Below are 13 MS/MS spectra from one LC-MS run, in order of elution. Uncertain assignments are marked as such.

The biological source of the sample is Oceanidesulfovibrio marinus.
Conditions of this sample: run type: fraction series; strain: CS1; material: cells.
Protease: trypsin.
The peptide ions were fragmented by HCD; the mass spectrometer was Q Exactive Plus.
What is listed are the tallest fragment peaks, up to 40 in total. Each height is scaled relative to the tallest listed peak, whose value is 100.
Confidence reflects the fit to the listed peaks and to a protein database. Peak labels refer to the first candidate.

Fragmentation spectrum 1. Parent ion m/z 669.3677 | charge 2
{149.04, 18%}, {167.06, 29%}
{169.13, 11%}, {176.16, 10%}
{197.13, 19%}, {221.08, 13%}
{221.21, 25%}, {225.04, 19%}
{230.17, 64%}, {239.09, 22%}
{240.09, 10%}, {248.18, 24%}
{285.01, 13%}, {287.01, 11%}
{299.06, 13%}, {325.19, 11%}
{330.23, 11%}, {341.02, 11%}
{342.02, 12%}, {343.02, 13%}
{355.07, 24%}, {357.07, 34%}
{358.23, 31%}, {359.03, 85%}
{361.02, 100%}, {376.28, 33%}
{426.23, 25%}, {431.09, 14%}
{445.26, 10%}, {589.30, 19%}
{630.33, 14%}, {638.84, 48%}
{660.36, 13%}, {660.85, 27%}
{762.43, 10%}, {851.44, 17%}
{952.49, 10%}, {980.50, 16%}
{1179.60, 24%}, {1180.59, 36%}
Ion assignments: y1 (376.28) | y5 (762.43) | y7 (980.50) | b1 (358.23) | b2 (445.26) | a1 (330.23) | precursor-H2O^2 (660.36) | precursor-NH3^2 (660.85) | whole tag (230.17)
Assignment: [TMT6plex]-QSMANSNK[TMT6plex] [60%]; alternatively another sequence or form [40%]

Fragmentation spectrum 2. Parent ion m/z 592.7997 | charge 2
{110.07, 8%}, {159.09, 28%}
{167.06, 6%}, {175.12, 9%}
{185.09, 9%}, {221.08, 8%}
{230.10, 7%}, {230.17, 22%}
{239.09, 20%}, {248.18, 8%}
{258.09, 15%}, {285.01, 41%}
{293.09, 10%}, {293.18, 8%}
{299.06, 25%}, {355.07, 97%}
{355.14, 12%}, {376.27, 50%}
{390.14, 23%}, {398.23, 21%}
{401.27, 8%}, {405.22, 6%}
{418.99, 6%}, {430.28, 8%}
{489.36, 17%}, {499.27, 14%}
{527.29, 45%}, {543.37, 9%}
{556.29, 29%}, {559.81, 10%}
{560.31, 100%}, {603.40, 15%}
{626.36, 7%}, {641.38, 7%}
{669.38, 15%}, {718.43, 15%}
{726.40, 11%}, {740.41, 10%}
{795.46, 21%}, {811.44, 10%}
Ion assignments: y2 (293.09) | y3 (390.14) | b2 (430.28) | b3 (543.37) | b5 (795.46) | b5^2 (398.23) | immonium H (110.07) | whole tag (230.17)
Assignment: [TMT6plex]-VTIHDPC[Carbamidomethyl]N [50%]; alternatively another sequence or form [50%]

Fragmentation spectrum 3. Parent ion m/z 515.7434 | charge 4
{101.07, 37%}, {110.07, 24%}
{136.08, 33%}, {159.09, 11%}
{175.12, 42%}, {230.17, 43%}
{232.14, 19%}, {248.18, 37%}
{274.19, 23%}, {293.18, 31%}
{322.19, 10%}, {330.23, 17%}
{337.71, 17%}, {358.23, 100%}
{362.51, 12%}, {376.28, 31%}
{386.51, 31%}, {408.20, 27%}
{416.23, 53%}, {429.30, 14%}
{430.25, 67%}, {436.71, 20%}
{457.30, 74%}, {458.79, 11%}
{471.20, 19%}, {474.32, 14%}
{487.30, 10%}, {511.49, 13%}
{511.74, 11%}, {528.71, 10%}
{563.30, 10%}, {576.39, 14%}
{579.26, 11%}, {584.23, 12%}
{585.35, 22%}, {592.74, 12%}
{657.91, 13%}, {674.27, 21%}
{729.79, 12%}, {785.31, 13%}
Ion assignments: y1 (175.12) | y8^2 (528.71) | y9^2 (592.74) | y10^2 (674.27) | b2 (358.23) | b3 (457.30) | b4 (585.35) | y9-NH3^2 (584.23) | y11-NH3^2 (729.79) | a2 (330.23) | a3 (429.30) | precursor-NH3^4 (511.49) | immonium Q (101.07) | immonium Y (136.08) | whole tag (230.17) | precursor-NH3^4 iso1 (511.74)
Assignment: [TMT6plex]-GAVQQYQDIMNNQQR, carrying a calcium ion in place of two protons (+37.947 Da) at an undetermined site [90%]

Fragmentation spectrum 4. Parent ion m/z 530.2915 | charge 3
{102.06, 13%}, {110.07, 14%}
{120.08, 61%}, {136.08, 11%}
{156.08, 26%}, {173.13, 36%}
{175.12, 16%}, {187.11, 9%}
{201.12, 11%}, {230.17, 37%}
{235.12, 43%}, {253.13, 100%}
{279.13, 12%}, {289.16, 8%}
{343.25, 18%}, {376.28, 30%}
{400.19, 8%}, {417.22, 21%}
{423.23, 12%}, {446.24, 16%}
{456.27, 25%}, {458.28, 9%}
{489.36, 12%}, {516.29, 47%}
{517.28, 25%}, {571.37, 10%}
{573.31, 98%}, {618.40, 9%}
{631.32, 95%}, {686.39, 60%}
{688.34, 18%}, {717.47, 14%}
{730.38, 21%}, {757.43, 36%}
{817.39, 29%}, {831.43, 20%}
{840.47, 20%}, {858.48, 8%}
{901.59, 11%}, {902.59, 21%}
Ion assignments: y1 (175.12) | y2 (289.16) | y3 (417.22) | y4 (516.29) | y5 (631.32) | y6 (730.38) | y7 (831.43) | b2 (458.28) | b3 (573.31) | b4 (686.39) | b5 (757.43) | b6 (858.48) | y3-NH3 (400.19) | b6-H2O (840.47) | int(TV-CO) (173.13) | int(TV) (201.12) | whole tag (230.17)
Assignment: [TMT6plex]-DLDLATVDVQNR at M+1 [98%]
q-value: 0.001
Residues whose order the peaks leave open: D1-L2

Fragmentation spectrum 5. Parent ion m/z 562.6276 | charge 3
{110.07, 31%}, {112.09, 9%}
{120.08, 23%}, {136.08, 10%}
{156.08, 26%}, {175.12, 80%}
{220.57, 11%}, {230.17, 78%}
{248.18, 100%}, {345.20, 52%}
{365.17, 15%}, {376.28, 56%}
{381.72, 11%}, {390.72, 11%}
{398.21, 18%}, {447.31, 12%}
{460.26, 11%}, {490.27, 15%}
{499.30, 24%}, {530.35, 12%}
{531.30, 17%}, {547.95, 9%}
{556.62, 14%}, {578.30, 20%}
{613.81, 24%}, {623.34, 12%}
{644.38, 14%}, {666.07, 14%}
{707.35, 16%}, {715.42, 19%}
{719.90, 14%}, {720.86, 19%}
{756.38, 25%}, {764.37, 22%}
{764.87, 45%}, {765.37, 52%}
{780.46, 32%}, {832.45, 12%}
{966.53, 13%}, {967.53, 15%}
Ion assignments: y1 (175.12) | y6 (578.30) | y7 (707.35) | y12^2 (613.81) | b2 (460.26) | b3 (531.30) | b4 (644.38) | b5 (715.42) | precursor-H2O^3 (556.62) | immonium R-NH3 (112.09) | immonium F (120.08) | whole tag (230.17)
Assignment: [TMT6plex]-TEALAIEEGGFAAR with a sodium ion in place of a proton (+21.982 Da) (unlocalised) [90%]
Taxon: Oceanidesulfovibrio marinus

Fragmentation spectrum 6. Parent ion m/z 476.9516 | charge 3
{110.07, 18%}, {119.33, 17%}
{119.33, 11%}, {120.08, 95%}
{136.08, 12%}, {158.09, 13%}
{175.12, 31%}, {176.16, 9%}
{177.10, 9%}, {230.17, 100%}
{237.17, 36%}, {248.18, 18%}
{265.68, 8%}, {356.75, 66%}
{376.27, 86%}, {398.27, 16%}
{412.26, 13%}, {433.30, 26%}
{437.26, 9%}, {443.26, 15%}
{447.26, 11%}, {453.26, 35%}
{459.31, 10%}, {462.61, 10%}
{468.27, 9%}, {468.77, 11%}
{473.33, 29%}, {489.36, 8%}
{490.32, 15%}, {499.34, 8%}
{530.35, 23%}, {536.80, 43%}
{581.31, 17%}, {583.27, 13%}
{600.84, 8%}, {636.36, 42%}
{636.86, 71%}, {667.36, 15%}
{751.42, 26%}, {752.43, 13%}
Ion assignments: y1 (376.27) | y2 (473.33) | y2^2 (237.17) | y3 (530.35) | y3^2 (265.68) | b3 (581.31) | b5 (751.42) | immonium F (120.08) | immonium Y (136.08) | whole tag (230.17)
Assignment: [TMT6plex]-TYSLGFGPK[TMT6plex] at M+1 [95%]
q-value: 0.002
Taxon: Oceanidesulfovibrio marinus
Residues whose order the peaks leave open: T1-S3, L4-G5

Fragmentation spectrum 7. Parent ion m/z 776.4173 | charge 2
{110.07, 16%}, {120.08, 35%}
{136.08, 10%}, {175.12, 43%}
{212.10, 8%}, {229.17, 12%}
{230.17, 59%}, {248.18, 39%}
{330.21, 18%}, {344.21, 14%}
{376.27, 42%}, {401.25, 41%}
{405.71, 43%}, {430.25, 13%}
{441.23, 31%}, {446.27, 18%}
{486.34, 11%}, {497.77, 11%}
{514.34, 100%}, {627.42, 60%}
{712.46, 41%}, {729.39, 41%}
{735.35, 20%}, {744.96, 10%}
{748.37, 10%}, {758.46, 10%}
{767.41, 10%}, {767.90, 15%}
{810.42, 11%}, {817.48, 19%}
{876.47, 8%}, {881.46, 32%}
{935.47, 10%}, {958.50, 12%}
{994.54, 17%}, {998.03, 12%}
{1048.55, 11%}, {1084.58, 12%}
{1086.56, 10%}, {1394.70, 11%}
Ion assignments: y1 (175.12) | y7 (817.48) | b1 (344.21) | b4 (735.35) | b6 (935.47) | b7 (1048.55) | precursor-H2O^2 (767.41) | precursor-NH3^2 (767.90) | immonium F (120.08) | whole tag (230.17)
Assignment: [TMT6plex]-NFEDSILISER [99%]
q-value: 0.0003
Taxon: Oceanidesulfovibrio marinus
Residues whose order the peaks leave open: F2-D4, S5-I6, I8-E10

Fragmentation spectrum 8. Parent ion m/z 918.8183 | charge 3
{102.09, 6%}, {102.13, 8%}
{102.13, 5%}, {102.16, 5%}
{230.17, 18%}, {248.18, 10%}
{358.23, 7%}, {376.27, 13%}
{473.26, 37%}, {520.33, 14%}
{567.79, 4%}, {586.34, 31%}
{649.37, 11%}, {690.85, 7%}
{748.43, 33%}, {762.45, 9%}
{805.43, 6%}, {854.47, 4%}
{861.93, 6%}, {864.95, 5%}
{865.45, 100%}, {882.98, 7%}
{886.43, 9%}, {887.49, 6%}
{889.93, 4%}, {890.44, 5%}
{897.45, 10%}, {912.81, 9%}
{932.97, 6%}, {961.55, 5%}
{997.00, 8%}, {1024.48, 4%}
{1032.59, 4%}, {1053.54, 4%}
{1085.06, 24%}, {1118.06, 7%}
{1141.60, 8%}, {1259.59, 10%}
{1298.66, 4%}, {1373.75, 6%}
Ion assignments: y14 (1373.75) | b6 (897.45) | b11^2 (690.85) | b9-H2O^2 (567.79) | precursor-NH3^3 (912.81) | whole tag (230.17)
Assignment: [TMT6plex]-VETHNSPSALDPYGGALTGIVGVNR at M+1 [60%]; alternatively another sequence or form [40%]

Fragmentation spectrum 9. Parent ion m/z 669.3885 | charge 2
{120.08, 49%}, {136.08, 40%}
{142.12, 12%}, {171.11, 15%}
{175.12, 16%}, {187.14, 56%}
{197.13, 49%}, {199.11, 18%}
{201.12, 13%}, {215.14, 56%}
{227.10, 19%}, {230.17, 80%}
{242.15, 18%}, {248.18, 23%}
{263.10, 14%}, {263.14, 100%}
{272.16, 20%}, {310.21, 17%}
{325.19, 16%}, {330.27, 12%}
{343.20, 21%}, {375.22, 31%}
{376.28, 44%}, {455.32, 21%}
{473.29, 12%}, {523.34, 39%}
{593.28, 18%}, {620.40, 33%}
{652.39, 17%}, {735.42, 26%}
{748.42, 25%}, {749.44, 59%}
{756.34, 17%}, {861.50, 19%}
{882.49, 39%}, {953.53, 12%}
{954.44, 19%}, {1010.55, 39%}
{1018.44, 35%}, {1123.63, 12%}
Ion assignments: y2 (263.14) | y4 (735.42) | y5 (882.49) | y6 (953.53) | y7 (1010.55) | y8 (1123.63) | b2 (215.14) | b2-H2O (197.13) | b3-H2O (310.21) | a2 (187.14) | int(LG) (171.11) | int(LGA) (242.15) | int(FD) (263.10) | int(TLG) (272.16) | int(TLGA) (343.20) | int(K[TMT6plex]P) (455.32) | int(DK[TMT6plex]) (473.29) | immonium F (120.08) | whole tag (230.17)
Assignment: ITLGAFDK[TMT6plex]PF [99%]
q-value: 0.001
Residues whose order the peaks leave open: I1-T2, D7-K8, P9-F10

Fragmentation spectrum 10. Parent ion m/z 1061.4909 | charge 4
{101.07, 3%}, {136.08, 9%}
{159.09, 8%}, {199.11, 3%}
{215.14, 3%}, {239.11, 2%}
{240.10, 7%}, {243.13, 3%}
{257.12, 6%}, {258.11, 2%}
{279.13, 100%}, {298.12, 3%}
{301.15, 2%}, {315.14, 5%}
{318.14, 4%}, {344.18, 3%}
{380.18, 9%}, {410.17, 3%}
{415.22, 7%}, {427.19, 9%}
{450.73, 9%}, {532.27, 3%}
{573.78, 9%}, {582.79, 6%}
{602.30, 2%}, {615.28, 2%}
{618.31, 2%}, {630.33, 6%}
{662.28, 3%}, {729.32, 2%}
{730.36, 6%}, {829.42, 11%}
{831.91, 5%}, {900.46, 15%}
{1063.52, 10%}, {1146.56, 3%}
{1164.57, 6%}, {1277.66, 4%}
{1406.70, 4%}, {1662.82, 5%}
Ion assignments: y2 (279.13) | y3 (380.18) | b3 (602.30) | b4 (730.36) | b5 (829.42) | b6 (900.46) | b7 (1063.52) | b8 (1164.57) | b9 (1277.66) | b10 (1406.70) | b12 (1662.82) | b8-H2O (1146.56) | int(PT) (199.11) | int(TL) (215.14) | int(QE-H2O) (240.10) | int(LE) (243.13) | int(QQ) (257.12) | int(QE) (258.11) | int(QAT) (301.15) | int(QW) (315.14) | int(TLE) (344.18) | int(QPSN) (427.19) | int(PTTWE) (615.28) | int(PDTGYQ) (662.28) | int(PTTWEN) (729.32) | immonium Q (101.07) | immonium Y (136.08) | immonium W (159.09)
Assignment: [TMT6plex]-DQEQVAYTLEQQPSNQPTTWENPDTGYQWQATPY [90%]
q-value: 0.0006
Taxon: Oceanidesulfovibrio marinus
Residues whose order the peaks leave open: D1-E3, P13-A31, P33-Y34

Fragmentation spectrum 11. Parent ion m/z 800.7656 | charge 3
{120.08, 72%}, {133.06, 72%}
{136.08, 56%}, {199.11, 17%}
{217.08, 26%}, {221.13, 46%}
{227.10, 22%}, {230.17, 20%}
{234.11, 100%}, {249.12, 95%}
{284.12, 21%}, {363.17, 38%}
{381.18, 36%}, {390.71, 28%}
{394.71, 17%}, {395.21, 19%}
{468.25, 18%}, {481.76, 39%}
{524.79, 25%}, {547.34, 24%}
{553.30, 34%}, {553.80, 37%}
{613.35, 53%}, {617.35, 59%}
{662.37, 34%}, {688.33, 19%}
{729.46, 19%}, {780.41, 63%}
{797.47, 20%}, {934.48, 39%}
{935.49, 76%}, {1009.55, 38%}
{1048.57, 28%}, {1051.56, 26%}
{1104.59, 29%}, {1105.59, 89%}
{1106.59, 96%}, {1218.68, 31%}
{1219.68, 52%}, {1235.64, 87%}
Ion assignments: y5 (613.35) | y7 (797.47) | y9 (1009.55) | y11 (1235.64) | b4 (617.35) | b5 (780.41) | b8 (1051.56) | int(PDA) (284.12) | immonium F (120.08) | immonium Y (136.08) | whole tag (230.17)
Assignment: [TMT6plex]-TTANYISALPEPDALPPFPR at M+1 [90%]
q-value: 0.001
Taxon: Oceanidesulfovibrio marinus
Residues whose order the peaks leave open: T1-N4, I6-A8, P10-E11, P12-D13, A14-L15, P16-R20

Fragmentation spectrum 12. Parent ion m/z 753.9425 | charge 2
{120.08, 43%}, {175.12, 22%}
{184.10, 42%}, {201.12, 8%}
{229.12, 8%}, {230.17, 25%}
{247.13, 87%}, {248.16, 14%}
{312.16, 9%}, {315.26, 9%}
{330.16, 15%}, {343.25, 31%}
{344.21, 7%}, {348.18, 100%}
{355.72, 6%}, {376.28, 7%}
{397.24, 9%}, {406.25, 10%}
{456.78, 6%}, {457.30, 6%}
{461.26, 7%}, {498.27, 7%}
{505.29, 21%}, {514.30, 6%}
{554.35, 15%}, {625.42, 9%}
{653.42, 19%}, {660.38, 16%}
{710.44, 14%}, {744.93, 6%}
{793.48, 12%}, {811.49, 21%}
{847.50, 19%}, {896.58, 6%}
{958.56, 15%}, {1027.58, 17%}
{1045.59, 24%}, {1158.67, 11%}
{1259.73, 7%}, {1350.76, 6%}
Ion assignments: y1 (175.12) | y7 (847.50) | b4 (660.38) | y10-H2O (1158.67) | precursor-H2O^2 (744.93) | immonium F (120.08) | whole tag (230.17)
Assignment: [TMT6plex]-TTLN[Deamidated]ELFALVR [30%]; alternatively another sequence or form [70%]

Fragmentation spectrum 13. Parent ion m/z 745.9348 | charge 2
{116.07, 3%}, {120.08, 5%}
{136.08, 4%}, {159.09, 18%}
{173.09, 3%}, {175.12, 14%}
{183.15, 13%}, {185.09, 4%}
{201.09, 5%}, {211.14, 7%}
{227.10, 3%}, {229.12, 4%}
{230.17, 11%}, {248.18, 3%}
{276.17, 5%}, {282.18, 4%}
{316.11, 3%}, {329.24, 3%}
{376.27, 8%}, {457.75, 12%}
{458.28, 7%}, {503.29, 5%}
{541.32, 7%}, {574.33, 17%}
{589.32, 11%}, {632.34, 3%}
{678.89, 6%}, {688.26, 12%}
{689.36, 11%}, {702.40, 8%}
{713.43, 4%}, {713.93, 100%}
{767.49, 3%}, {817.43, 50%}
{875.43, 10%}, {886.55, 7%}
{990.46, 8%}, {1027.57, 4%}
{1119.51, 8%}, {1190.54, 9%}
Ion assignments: y1 (175.12) | b3 (589.32) | b4 (702.40) | immonium F (120.08) | whole tag (230.17)
Assignment: [TMT6plex]-MLDLLFP[Oxidation]GLAR [25%]; alternatively [TMT6plex]-M[Oxidation]LDLLFPGLAR [20%]; alternatively another sequence or form [55%]
The site of the modification is ambiguous.